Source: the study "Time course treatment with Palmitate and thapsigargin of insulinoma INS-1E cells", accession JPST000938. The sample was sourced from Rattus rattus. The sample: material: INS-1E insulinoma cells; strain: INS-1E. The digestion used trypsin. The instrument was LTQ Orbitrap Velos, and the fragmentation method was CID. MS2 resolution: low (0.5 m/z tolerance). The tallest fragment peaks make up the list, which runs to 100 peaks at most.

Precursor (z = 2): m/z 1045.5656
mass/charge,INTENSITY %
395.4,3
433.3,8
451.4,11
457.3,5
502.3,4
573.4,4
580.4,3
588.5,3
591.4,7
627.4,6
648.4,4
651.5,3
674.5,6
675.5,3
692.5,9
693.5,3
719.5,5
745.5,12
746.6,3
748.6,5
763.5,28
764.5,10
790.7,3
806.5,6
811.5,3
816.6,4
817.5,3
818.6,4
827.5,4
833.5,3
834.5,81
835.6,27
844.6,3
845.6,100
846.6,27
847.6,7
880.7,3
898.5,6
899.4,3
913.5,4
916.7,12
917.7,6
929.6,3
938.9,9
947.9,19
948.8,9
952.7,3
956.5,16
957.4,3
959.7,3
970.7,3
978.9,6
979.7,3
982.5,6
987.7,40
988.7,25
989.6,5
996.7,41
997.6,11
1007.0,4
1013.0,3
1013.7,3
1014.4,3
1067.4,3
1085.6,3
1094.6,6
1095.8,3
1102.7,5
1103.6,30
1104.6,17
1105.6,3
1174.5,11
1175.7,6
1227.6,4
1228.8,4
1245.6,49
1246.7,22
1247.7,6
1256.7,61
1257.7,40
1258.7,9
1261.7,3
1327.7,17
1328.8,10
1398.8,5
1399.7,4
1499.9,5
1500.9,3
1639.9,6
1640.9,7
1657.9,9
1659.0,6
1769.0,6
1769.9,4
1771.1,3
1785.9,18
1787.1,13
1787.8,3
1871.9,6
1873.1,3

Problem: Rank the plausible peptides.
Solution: [iTRAQ8plex]-QSATAAPGDAAPPAEK[iTRAQ8plex] (99%)

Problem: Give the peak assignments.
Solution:
* 433.3 = b1
* 451.4 = y1
* 502.3 = b2-H2O
* 573.4 = b3-H2O
* 591.4 = b3
* 651.5 = y3
* 674.5 = b4-H2O
* 692.5 = b4
* 693.5 = b4 13C
* 745.5 = b5-H2O
* 748.6 = y4
* 763.5 = b5
* 764.5 = b5 13C
* 806.5 = a6
* 816.6 = b6-H2O
* 827.5 = y5-H2O
* 834.5 = b6
* 835.6 = b6 13C
* 845.6 = y5
* 846.6 = y5 13C
* 913.5 = b7-H2O
* 916.7 = y6
* 917.7 = y6 13C
* 987.7 = y7
* 988.7 = b8
* 989.6 = b8 13C
* 1102.7 = y8
* 1103.6 = b9
* 1104.6 = b9 13C
* 1174.5 = b10
* 1175.7 = b10 13C
* 1227.6 = b11-H2O
* 1245.6 = b11
* 1246.7 = b11 13C
* 1256.7 = y10
* 1257.7 = y10 13C
* 1327.7 = y11
* 1328.8 = y11 13C
* 1398.8 = y12
* 1399.7 = y12 13C
* 1499.9 = y13
* 1500.9 = y13 13C
* 1639.9 = b15
* 1640.9 = y15-NH3
* 1657.9 = y15
* 1659.0 = y15 13C

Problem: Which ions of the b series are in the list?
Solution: b1, b3, b4, b5, b6, b8, b9, b10, b11 and b15.

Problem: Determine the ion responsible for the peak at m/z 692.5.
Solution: m/z 692.5 is assigned as b4, that is, the first 4 residues (QSAT), charge 1+.

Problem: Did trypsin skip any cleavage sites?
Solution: None present.

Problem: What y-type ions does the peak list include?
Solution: y1, y3, y4, y5, y6, y7, y8, y10, y11, y12, y13 and y15.